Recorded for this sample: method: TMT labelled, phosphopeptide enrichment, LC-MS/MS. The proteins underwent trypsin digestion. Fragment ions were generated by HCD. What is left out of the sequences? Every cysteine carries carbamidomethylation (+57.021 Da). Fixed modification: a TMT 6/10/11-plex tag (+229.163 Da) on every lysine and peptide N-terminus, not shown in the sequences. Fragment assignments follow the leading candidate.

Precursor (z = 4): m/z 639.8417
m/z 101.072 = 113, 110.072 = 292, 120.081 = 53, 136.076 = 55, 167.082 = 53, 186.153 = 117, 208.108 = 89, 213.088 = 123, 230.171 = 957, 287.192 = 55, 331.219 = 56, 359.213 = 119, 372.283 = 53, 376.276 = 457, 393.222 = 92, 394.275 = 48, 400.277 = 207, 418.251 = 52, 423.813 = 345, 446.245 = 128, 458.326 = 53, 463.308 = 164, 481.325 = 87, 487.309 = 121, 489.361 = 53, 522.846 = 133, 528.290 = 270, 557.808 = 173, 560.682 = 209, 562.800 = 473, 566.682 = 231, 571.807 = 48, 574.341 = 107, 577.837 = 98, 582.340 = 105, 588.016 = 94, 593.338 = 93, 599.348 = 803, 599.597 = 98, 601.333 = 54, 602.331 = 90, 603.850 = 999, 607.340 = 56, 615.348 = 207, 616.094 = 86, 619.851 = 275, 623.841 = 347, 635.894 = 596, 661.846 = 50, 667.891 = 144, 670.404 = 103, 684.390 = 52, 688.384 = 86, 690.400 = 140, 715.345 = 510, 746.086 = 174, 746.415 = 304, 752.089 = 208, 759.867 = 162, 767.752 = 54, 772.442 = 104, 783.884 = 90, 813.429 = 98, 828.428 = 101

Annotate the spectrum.
376.276 y1+, 489.361 y2+, 423.813 y3++, 481.325 y4++, 667.891 y7++, 359.213 b1+, 446.245 b2+, 715.345 b5+, 828.428 b6+, 528.290 b8++, 635.894 y7-CH4SO++, 562.800 b9-H3PO4++, 331.219 a1+, 418.251 a2+, 615.348 prec-H3PO4++++, 623.841 prec-CH4SO++++, 230.171 whole tag

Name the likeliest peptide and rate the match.
ESPGDLARS(+79.97)PEM(+15.99)DKLK
Reliability: secure, 99%

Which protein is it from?
Zinc finger ZZ-type and EF-hand domain-containing protein 1 (Zzef1, Q5SSH7), residues 232 to 247.

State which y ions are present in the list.
y1, y2, y3, y4 and y7.

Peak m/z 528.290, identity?
Peak m/z 528.290 -> b8++: the first 8 residues (ESPGDLAR), charge 2+.